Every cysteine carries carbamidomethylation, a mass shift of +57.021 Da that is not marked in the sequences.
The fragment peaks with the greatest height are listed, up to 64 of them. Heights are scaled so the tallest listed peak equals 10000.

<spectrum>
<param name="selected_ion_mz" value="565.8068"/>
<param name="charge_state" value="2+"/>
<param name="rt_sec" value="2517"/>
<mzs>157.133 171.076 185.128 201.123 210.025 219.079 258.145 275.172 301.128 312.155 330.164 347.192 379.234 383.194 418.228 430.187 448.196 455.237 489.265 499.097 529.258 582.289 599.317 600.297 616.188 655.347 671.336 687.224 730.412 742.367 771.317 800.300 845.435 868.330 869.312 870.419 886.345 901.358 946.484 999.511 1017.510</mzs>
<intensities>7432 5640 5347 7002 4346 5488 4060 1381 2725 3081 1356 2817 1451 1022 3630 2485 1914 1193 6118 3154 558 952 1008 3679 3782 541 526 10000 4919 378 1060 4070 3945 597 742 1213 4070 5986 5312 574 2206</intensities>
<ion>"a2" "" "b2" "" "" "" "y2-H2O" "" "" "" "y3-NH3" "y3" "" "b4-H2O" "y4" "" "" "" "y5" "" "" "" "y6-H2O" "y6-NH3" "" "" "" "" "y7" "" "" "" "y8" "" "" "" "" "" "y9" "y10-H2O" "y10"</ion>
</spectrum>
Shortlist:
#1 LATDLQAAAEK [99%]
Molecular formula: C48H83N13O18
Monoisotopic mass: 1129.5979 Da
Intensity explained: 42%
Backbone bonds with an ion: 7 of 10
From protein: GDH/6PGL endoplasmic bifunctional protein (LOC106582765, A0A1S3P282)
Residues: 571-581
Organism: Salmo salar
Measured neutral mass: 1129.599 Da

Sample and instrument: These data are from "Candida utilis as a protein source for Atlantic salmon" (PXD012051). Sample species: Salmo salar. Cleaved with trypsin. Run on Q Exactive.